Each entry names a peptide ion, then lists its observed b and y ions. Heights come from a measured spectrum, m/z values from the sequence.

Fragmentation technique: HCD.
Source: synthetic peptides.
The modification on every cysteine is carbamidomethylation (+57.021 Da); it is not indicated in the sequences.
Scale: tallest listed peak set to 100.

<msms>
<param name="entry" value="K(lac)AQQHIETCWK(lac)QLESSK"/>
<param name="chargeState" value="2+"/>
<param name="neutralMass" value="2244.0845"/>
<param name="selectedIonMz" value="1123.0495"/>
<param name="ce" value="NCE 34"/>
<mass_to_charge>147.113 234.145 272.160 321.177 400.219 450.219 528.278 563.304 665.337 691.362 778.421 891.478 907.463 1077.557</mass_to_charge>
<I>51.1 47.3 55.1 89.4 69.7 63.5 33.5 41.7 100.0 59.0 65.3 50.5 47.6 42.3</I>
<label>"y(1)" "y(2)" "b(2)" "y(3)" "b(3)" "y(4)" "b(4)" "y(5)" "b(5)" "y(6)" "b(6)" "y(7)" "b(7)" "y(8)"</label>
</msms>

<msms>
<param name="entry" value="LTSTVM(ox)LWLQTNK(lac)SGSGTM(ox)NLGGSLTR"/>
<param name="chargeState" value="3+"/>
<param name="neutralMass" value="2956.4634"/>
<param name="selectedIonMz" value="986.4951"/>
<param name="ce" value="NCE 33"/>
<mass_to_charge>175.119 215.139 276.167 389.251 533.304 590.326 649.323 703.410 817.453 948.486 964.488 1122.557 1209.589 1266.611 1353.643</mass_to_charge>
<I>41.8 16.4 18.6 13.4 18.1 100.0 9.5 15.4 19.6 13.8 32.0 31.3 23.0 55.3 35.9</I>
<label>"y(1)" "b(2)" "y(2)" "y(3)" "y(5)" "y(6)" "b(6)" "y(7)" "y(8)" "b(8)" "y(9)" "y(11)" "y(12)" "y(13)" "y(14)"</label>
</msms>

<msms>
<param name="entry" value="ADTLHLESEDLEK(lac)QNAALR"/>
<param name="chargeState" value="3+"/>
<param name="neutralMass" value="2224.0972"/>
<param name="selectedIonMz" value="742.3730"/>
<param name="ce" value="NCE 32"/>
<mass_to_charge>175.119 187.071 288.119 288.203 326.177 336.693 359.240 401.203 430.277 436.751 501.272 538.262 544.320 556.249 557.814 651.346 672.379 723.365 777.370 780.389 841.399 867.421 872.495 898.421 912.958 933.939 969.458 996.463 1001.537 1077.537 1111.490 1224.574 1229.648 1353.617 1553.733 1574.766</mass_to_charge>
<I>65.6 11.2 6.0 35.2 1.0 2.9 36.7 6.4 33.3 19.6 5.8 24.1 100.0 12.2 2.4 34.1 96.5 0.3 5.2 28.6 1.8 18.7 81.0 1.4 1.2 2.7 2.8 13.4 41.6 2.2 62.7 22.2 2.4 38.9 3.8 0.7</I>
<label>"y(1)" "b(2)" "b(3)" "y(2)" "b(6)^2" "y(6)^2" "y(3)" "b(4)" "y(4)" "y(7)^2" "y(8)^2" "b(5)" "y(5)" "b(10)^2" "y(9)^2" "b(6)" "y(6)" "y(12)^2" "b(13)^2" "b(7)" "b(14)^2" "b(8)" "y(7)" "b(15)^2" "y(15)^2" "b(16)^2" "b(17)^2" "b(9)" "y(8)" "y(18)^2" "b(10)" "b(11)" "y(10)" "b(12)" "b(13)" "y(13)"</label>
</msms>

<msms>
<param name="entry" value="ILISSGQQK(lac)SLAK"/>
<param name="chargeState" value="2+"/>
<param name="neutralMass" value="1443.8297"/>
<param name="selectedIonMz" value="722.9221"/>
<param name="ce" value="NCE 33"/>
<mass_to_charge>147.113 218.150 227.175 331.234 340.259 418.266 427.292 553.296 609.838 618.382 746.441 827.462 931.521 1018.553 1105.585 1218.669 1331.753</mass_to_charge>
<I>31.2 9.6 87.3 6.0 5.8 17.7 3.5 4.9 5.1 16.6 11.4 3.4 22.6 28.6 100.0 46.4 4.0</I>
<label>"y(1)" "y(2)" "b(2)" "y(3)" "b(3)" "y(4)" "b(4)" "y(10)^2" "y(11)^2" "y(5)" "y(6)" "b(8)" "y(8)" "y(9)" "y(10)" "y(11)" "y(12)"</label>
</msms>

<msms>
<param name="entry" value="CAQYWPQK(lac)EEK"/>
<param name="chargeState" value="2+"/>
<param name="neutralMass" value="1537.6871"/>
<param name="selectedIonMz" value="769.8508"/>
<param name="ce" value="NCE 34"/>
<mass_to_charge>147.113 276.155 405.198 415.716 605.314 733.373 830.425 1016.505 1179.568 1307.627</mass_to_charge>
<I>7.7 3.3 2.4 2.5 16.6 5.2 100.0 26.7 14.8 3.7</I>
<label>"y(1)" "y(2)" "y(3)" "y(6)^2" "y(4)" "y(5)" "y(6)" "y(7)" "y(8)" "y(9)"</label>
</msms>

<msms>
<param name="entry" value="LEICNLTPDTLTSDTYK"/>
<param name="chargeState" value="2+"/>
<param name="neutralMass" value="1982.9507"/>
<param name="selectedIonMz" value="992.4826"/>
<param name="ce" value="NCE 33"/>
<mass_to_charge>147.113 243.134 310.176 356.218 411.224 516.249 522.248 526.251 613.283 630.292 714.330 743.376 827.415 1043.489 1140.542 1241.590 1354.674 1468.717</mass_to_charge>
<I>19.2 84.2 13.2 14.2 15.4 5.9 5.2 13.9 28.1 7.4 25.8 3.9 18.2 10.1 100.0 38.6 11.2 6.9</I>
<label>"y(1)" "b(2)" "y(2)" "b(3)" "y(3)" "b(4)" "y(9)^2" "y(4)" "y(5)" "b(5)" "y(6)" "b(6)" "y(7)" "y(9)" "y(10)" "y(11)" "y(12)" "y(13)"</label>
</msms>

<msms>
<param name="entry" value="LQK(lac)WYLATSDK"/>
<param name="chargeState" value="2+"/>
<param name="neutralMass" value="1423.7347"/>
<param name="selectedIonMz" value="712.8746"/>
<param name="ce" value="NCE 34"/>
<mass_to_charge>147.113 242.150 262.140 349.172 442.266 450.219 521.257 634.341 797.404 983.483 1183.599</mass_to_charge>
<I>61.7 50.6 18.7 35.8 53.1 39.4 41.9 38.0 88.1 100.0 70.5</I>
<label>"y(1)" "b(2)" "y(2)" "y(3)" "b(3)" "y(4)" "y(5)" "y(6)" "y(7)" "y(8)" "y(9)"</label>
</msms>